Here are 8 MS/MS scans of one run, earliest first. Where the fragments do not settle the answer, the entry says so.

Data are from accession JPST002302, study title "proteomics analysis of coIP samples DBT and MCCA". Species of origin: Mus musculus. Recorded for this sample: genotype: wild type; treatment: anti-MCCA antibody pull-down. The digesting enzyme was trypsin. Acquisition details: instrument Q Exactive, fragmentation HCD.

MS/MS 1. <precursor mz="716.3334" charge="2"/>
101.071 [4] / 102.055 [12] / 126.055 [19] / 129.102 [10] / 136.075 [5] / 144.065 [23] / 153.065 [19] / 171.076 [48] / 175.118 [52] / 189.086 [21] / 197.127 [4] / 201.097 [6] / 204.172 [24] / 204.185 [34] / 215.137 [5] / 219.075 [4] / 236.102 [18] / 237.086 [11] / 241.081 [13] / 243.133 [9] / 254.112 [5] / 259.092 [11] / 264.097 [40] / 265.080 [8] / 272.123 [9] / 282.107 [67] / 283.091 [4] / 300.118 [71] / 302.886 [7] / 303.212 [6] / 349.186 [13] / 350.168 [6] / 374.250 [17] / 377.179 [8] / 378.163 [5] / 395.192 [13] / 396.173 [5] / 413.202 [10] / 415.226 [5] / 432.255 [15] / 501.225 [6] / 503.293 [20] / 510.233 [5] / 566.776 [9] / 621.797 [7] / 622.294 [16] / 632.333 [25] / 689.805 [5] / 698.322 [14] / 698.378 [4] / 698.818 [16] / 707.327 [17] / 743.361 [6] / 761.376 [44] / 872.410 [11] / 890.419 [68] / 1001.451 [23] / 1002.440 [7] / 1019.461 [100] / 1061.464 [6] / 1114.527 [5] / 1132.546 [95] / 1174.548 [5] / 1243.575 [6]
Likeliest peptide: [Acetyl]-EQLEEEEEAKR
Confidence: 70%
Not ruled out: anything else (30%)
Identified fragments: {"101.071": "Imm-Q", "102.055": "Imm-E", "144.065": "a1+", "175.118": "y1+", "215.137": "int LE-CO", "241.081": "int EE-H2O", "243.133": "int LE", "259.092": "int EE", "272.123": "a2+", "282.107": "b2-H2O+", "283.091": "b2-NH3+", "300.118": "b2+", "303.212": "y2+", "374.250": "y3+", "395.192": "b3-H2O+", "396.173": "b3-NH3+", "413.202": "b3+", "501.225": "y8-H2O++", "503.293": "y4+", "510.233": "y8++", "566.776": "y9++", "621.797": "y10-H2O++", "622.294": "y10-NH3++", "632.333": "y5+", "707.327": "precursor-H2O++", "743.361": "y6-H2O+", "761.376": "y6+", "872.410": "y7-H2O+", "890.419": "y7+", "1001.451": "y8-H2O+", "1002.440": "y8-NH3+", "1019.461": "y8+", "1114.527": "y9-H2O+", "1132.546": "y9+", "1243.575": "y10-NH3+"}

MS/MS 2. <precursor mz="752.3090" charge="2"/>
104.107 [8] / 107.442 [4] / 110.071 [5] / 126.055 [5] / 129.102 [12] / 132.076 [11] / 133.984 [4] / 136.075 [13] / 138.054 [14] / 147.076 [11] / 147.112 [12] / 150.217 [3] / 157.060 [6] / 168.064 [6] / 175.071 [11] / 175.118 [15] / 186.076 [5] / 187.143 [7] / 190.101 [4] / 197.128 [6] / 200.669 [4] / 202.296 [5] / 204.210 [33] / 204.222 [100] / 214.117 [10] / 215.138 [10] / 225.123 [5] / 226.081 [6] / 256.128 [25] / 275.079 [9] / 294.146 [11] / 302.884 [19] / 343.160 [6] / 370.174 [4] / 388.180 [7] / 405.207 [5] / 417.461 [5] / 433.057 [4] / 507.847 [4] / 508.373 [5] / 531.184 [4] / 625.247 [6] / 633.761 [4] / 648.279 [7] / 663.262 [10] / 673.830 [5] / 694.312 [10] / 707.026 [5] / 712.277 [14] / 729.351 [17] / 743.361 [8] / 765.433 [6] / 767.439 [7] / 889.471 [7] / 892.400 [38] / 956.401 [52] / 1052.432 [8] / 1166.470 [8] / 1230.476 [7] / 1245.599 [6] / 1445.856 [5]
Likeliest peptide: SSVNC[Carbamidomethyl]PFSSQ[Deamidated]DM[Oxidation]K
Confidence: 95%
Modified residues: carbamidomethylation on C5, deamidation on Q10 and oxidation on M12; Precursor error: +1.1 ppm; Backbone bonds with an ion: 8 of 12; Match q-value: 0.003; Taxon: Mus musculus
Identified fragments: {"129.102": "y1-H2O+", "147.076": "a2+", "147.112": "y1+", "157.060": "b2-H2O+", "175.071": "b2+", "256.128": "b3-H2O+", "294.146": "y2+", "370.174": "b4-H2O+", "388.180": "b4+", "531.184": "b5-NH3+", "625.247": "y5+", "648.279": "y6-CH4SO+", "663.262": "int PFSSQ[Deamidated]D", "712.277": "y6+", "892.400": "y8-CH4SO+", "956.401": "y8+", "1052.432": "y9-CH4SO+", "1166.470": "y10-CH4SO+", "1230.476": "y10+"}

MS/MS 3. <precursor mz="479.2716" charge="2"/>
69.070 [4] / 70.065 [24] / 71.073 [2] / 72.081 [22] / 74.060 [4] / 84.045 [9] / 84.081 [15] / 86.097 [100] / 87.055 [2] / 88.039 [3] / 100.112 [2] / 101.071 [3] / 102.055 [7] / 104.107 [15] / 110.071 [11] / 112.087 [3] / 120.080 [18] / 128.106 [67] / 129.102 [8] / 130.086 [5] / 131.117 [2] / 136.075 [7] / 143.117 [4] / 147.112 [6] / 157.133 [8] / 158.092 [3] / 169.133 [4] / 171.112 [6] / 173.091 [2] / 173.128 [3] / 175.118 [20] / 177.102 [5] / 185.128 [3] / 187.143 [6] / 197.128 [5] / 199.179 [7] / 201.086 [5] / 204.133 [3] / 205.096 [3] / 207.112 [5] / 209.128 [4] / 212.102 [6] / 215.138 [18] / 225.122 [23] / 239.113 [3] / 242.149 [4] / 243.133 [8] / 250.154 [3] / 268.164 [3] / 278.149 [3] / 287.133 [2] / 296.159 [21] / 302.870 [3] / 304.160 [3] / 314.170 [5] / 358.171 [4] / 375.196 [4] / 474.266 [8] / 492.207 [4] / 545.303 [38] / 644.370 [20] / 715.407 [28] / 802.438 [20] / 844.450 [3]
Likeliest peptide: [Acetyl]-ISAVAVAER
Confidence: 90%
Modified residues: acetylation on the N-terminus; Precursor error: -0.5 ppm; Backbone bonds with an ion: 8 of 8; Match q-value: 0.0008; Taxon: Mus musculus
Identified fragments: {"72.081": "Imm-V", "84.045": "Imm-E-H2O", "86.097": "Imm-L/I", "102.055": "Imm-E", "112.087": "Imm-R-NH3", "128.106": "a1+", "143.117": "int AV-CO", "158.092": "y1-NH3+", "171.112": "int AV", "173.091": "int AE-CO", "175.118": "y1+", "201.086": "int AE", "215.138": "a2+", "225.122": "b2-H2O+", "242.149": "int AVA", "243.133": "b2+", "287.133": "y2-NH3+", "296.159": "b3-H2O+", "304.160": "y2+", "314.170": "b3+", "358.171": "y3-NH3+", "375.196": "y3+", "474.266": "y4+", "545.303": "y5+", "644.370": "y6+", "715.407": "y7+", "802.438": "y8+"}

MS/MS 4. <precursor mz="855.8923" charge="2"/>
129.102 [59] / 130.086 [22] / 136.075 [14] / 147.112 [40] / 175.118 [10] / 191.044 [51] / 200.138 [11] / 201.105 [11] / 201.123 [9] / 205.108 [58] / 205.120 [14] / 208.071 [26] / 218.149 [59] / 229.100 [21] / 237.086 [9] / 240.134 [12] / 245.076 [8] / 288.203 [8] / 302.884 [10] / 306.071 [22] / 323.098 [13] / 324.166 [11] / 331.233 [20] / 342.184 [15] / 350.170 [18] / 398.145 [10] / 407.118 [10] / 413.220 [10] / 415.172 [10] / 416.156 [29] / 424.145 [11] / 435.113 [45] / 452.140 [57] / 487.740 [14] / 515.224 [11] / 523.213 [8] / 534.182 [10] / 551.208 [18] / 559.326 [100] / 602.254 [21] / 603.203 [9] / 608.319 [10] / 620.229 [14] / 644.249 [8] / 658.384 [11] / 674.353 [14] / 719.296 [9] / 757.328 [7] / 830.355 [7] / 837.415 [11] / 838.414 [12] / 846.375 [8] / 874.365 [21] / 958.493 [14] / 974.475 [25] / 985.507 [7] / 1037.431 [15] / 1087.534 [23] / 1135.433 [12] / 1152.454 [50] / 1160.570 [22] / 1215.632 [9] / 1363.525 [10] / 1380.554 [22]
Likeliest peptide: QGDEVSVHYDPMIAK plus a sodium ion in place of a proton (+21.982 Da), site not determined
Confidence: 90%
Taxon: Mus musculus
Identified fragments: {"129.102": "y1-H2O+", "130.086": "y1-NH3+", "136.075": "Imm-Y", "147.112": "y1+", "200.138": "y2-H2O+", "201.105": "int PM-CO", "201.123": "y2-NH3+", "218.149": "y2+", "229.100": "int PM", "306.071": "b3-NH3+", "323.098": "b3+", "324.166": "int SVH", "331.233": "y3+", "342.184": "int PMI", "413.220": "int PMIA", "416.156": "int HYD", "424.145": "a4+", "435.113": "b4-NH3+", "452.140": "b4+", "487.740": "y8++", "515.224": "int VHYD", "523.213": "a5+", "534.182": "b5-NH3+", "551.208": "b5+", "559.326": "y5+", "620.229": "b6-H2O+", "674.353": "y6+", "719.296": "b7-H2O+", "837.415": "y7+", "838.414": "y7+ 13C", "846.375": "a8+", "874.365": "b8+", "974.475": "y8+", "1037.431": "b9+", "1135.433": "b10-NH3+", "1152.454": "b10+", "1160.570": "y10+", "1363.525": "b12-NH3+", "1380.554": "b12+"}

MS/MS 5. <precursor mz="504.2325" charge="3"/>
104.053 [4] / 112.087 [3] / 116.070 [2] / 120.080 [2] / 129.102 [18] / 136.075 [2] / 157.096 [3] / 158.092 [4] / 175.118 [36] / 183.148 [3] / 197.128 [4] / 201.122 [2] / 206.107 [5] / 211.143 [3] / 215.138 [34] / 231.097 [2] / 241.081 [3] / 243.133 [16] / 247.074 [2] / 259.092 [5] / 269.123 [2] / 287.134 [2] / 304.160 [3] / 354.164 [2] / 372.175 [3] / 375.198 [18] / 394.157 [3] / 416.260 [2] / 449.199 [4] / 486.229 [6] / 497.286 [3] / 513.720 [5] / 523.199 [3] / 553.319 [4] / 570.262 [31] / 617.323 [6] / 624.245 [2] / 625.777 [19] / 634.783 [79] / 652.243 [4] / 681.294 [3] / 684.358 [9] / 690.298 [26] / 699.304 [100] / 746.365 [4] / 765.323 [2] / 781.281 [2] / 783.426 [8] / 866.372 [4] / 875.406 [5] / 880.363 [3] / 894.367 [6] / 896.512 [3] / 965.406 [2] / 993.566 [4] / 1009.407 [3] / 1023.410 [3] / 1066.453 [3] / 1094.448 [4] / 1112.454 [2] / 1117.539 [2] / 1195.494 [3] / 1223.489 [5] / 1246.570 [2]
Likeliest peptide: IEELEEEIEAER plus a sodium ion in place of a proton (+21.982 Da), site not determined
Confidence: 45%
Not ruled out: IEELEEELEAER plus a sodium ion in place of a proton (+21.982 Da), site not determined (45%)
I/L variants: identical fragment masses.
Identified fragments for the first candidate: {"112.087": "Imm-R-NH3", "158.092": "y1-NH3+", "175.118": "y1+", "215.138": "a2+", "231.097": "int EE-CO", "241.081": "int EE-H2O", "243.133": "b2+", "259.092": "int EE", "287.134": "y2-NH3+", "304.160": "y2+", "354.164": "b3-H2O+", "372.175": "b3+", "375.198": "y3+", "394.157": "int ELE[Cation:Na]", "486.229": "y4-H2O+", "513.720": "y8++", "523.199": "int EELE[Cation:Na]", "570.262": "y9++", "617.323": "y5+", "625.777": "y10-H2O++", "634.783": "y10++", "690.298": "y11-H2O++", "699.304": "y11++", "746.365": "y6+", "765.323": "b6+", "866.372": "a7+", "875.406": "y7+", "894.367": "b7+", "1009.407": "y8-NH3+"}

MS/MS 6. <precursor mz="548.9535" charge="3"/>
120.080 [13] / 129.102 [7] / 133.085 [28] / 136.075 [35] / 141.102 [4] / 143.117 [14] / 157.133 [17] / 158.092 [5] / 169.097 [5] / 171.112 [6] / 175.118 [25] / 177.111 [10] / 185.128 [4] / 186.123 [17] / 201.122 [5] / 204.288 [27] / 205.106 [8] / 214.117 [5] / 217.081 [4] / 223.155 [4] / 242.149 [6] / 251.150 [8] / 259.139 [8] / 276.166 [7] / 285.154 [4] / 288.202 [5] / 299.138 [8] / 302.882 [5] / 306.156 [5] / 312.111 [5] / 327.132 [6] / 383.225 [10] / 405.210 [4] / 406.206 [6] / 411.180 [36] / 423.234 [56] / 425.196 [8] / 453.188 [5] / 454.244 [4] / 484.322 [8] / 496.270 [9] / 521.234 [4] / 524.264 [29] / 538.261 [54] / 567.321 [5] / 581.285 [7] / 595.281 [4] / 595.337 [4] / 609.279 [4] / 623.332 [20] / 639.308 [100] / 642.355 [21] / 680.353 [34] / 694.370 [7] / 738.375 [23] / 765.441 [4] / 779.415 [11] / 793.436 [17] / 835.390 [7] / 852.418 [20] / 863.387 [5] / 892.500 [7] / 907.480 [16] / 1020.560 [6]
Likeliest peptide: VC[Propionamide]HLVGINVTDFTR
Confidence: 70%
Not ruled out: anything else (30%)
Identified fragments: {"120.080": "Imm-F", "143.117": "int GI-CO", "158.092": "y1-NH3+", "171.112": "int GI", "175.118": "y1+", "186.123": "int NV-CO", "201.122": "int VT", "214.117": "int NV", "217.081": "int TD", "223.155": "int HL-CO", "251.150": "int HL", "259.139": "y2-NH3+", "276.166": "y2+", "285.154": "int GIN", "312.111": "int C[Propionamide]H", "406.206": "y3-NH3+", "411.180": "b3+", "423.234": "y3+", "425.196": "int C[Propionamide]HL", "454.244": "b8++", "496.270": "a4+", "521.234": "y4-NH3+", "524.264": "b4+", "538.261": "y4+", "595.337": "a5+", "623.332": "b5+", "639.308": "y5+", "680.353": "b6+", "738.375": "y6+", "765.441": "a7+", "793.436": "b7+", "835.390": "y7-NH3+", "852.418": "y7+", "907.480": "b8+"}

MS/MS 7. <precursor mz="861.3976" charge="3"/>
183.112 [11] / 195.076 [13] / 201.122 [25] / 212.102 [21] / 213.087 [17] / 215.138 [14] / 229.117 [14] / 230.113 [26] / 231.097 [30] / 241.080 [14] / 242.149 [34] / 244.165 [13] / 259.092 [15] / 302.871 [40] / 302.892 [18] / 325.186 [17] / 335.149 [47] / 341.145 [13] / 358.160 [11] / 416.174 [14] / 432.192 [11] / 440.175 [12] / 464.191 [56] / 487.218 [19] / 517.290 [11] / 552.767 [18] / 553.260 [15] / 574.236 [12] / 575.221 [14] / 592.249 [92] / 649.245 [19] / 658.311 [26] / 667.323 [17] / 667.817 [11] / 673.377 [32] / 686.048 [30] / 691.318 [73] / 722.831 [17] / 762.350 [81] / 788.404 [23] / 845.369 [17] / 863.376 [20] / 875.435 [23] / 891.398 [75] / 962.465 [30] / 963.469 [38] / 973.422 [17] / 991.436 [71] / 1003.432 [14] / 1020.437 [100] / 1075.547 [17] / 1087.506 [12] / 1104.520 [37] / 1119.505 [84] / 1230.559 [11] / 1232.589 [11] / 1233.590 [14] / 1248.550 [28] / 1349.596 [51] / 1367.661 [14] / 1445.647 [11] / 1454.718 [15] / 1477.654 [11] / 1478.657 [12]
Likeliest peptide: [Carbamyl]-KM[Oxidation]ESDLTQLQTEVEEAVQEC[Carbamidomethyl]R
Confidence: 55%
Not ruled out: K[Carbamyl]M[Oxidation]ESDLTQLQTEVEEAVQEC[Carbamidomethyl]R (25%); anything else (20%)
The fragments leave the site open.
Identified fragments for the first candidate: {"201.122": "int DL-CO", "212.102": "int TQ-H2O", "213.087": "int TE-H2O", "215.138": "int LT", "229.117": "int DL", "230.113": "int TQ", "231.097": "int TE", "241.080": "int EE-H2O", "242.149": "int QL", "259.092": "int EE", "335.149": "y2+", "358.160": "int EVE", "464.191": "y3+", "553.260": "b9++", "574.236": "y4-H2O+", "575.221": "y4-NH3+", "592.249": "y4+", "667.817": "b11++", "691.318": "y5+", "762.350": "y6+", "891.398": "y7+", "1020.437": "y8+", "1087.506": "b9-H2O+", "1119.505": "y9+", "1248.550": "y10+", "1349.596": "y11+", "1445.647": "b12-H2O+", "1477.654": "y12+", "1478.657": "y12+ 13C"}

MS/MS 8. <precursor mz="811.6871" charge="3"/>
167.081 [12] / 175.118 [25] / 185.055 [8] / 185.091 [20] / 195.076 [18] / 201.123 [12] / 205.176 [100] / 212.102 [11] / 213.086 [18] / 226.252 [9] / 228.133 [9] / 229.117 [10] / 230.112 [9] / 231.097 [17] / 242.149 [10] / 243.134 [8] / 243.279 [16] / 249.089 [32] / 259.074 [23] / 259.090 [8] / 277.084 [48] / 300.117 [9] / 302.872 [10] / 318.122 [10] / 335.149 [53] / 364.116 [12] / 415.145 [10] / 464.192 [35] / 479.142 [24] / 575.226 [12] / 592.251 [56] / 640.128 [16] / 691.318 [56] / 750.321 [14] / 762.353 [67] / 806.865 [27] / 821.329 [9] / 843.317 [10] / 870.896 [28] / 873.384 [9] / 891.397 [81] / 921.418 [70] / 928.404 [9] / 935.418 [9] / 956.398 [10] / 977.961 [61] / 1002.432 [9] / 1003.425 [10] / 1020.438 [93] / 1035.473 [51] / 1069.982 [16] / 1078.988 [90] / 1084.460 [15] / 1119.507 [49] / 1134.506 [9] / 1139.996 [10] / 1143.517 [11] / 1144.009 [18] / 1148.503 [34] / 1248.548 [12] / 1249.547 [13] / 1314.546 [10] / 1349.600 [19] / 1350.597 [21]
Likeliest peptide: no peptide assigned